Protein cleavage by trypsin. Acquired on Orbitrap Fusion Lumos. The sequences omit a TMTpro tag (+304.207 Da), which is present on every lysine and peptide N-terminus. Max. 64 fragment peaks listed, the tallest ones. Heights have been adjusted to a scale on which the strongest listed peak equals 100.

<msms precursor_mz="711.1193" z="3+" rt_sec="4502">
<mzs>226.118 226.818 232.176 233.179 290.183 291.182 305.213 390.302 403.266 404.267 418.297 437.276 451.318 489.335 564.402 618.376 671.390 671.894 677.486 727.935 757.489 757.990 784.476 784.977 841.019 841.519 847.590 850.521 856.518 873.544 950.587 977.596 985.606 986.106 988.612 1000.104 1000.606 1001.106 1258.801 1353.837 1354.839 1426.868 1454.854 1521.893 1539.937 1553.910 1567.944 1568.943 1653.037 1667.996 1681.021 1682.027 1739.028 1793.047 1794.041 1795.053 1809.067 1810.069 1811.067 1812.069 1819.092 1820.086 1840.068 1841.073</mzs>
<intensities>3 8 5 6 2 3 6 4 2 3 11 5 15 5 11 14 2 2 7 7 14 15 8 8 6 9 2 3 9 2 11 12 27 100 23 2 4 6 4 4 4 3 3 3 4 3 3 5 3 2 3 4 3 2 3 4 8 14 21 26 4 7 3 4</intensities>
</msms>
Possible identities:
1. IAEVRPQVSGIILK (99%)
PTMs: only the fixed ones
Chemical formula: C85[13C]14H173N21[15N]4O25
Calculated monoisotopic mass: 2130.3386 Da
Explained intensity: 36%
Backbone bonds with an ion: 9 of 13
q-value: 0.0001
Observed mass: 2130.336 Da
Order taken from the database: V4-R5, P6-S9
Fragment annotation:
- y1, 451.318
- y2, 564.402
- y3, 677.486
- y5, 847.590
- y9, 1258.801
- y11²⁺, 757.489
- b1, 418.297
- b2, 489.335
- b3, 618.376
- b5, 873.544
- b5²⁺, 437.276
- b10²⁺, 671.390
- b11, 1454.854
- b11²⁺, 727.935
- b12, 1567.944
- b12²⁺, 784.476
- b13, 1681.021
- b13²⁺, 841.019
- b5-NH3, 856.518
- a1, 390.302
- a11, 1426.868
- a13, 1653.037
- tag ion, 305.213
- b10²⁺ isotope, 671.894
- y11²⁺ isotope, 757.990
- b12²⁺ isotope, 784.977
- b13²⁺ isotope, 841.519
- b12 isotope, 1568.943
- b13 isotope, 1682.027